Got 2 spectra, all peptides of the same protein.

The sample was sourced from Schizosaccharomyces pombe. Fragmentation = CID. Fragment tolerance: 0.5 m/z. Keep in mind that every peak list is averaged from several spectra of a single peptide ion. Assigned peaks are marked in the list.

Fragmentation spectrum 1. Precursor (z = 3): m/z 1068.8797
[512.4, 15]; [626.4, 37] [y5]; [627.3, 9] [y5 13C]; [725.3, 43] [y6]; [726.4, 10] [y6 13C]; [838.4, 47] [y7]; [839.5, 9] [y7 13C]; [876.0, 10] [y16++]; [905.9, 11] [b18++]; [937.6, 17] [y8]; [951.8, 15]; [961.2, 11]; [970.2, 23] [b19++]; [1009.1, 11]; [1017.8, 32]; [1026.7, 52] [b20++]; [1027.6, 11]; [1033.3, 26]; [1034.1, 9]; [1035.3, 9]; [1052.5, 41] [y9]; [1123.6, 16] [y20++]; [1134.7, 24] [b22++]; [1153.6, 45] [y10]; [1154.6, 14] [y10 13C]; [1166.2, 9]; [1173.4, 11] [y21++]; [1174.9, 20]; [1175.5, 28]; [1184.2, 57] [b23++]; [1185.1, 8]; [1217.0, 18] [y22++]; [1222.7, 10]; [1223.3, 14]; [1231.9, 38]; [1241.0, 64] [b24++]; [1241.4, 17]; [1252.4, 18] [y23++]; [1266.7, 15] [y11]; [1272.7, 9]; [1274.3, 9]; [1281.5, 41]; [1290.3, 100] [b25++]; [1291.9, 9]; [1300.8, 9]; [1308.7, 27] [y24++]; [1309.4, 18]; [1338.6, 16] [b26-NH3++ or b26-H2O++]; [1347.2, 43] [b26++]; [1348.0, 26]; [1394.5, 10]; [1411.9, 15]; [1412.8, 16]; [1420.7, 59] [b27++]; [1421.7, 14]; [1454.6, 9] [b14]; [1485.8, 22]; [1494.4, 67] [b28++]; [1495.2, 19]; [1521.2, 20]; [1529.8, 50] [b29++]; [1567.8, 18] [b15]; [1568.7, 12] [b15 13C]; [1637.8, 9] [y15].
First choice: GGLM[Oxidation]TILASVHDENLGGEQLTDVLVNFFAK [very high, 99%]

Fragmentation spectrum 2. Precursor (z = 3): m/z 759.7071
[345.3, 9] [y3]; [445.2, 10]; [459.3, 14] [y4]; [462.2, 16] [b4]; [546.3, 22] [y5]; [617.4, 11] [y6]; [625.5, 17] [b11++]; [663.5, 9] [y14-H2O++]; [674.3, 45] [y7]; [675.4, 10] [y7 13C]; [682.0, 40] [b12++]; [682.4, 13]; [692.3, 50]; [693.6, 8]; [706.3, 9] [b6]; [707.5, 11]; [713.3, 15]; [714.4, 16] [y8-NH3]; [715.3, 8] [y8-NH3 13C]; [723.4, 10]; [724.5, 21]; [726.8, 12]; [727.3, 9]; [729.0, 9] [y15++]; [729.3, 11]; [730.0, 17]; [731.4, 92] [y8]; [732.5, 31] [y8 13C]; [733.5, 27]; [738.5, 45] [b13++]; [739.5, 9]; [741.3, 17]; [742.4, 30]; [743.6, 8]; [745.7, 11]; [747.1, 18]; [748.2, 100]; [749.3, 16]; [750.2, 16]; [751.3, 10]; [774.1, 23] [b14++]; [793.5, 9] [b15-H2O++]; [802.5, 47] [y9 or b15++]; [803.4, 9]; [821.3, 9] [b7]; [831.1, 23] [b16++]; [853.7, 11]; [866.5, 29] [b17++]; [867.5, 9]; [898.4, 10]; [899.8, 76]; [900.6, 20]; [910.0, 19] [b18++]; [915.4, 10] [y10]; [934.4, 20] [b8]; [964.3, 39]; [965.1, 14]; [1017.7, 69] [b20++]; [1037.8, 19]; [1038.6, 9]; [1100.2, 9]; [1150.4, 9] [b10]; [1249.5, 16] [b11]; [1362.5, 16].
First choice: ANM[Oxidation]EPFDISEVILAGGASNTPK [very high, 99%]

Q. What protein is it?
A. Heat shock protein 70 homolog C57A7.12 (SPAC57A7.12, P87142).

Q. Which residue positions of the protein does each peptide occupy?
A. GGLMTILASVHDENLGGEQLTDVLVNFFAK (238-267), ANMEPFDISEVILAGGASNTPK (348-369).

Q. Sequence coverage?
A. They cover 52 of 566 residues (9%).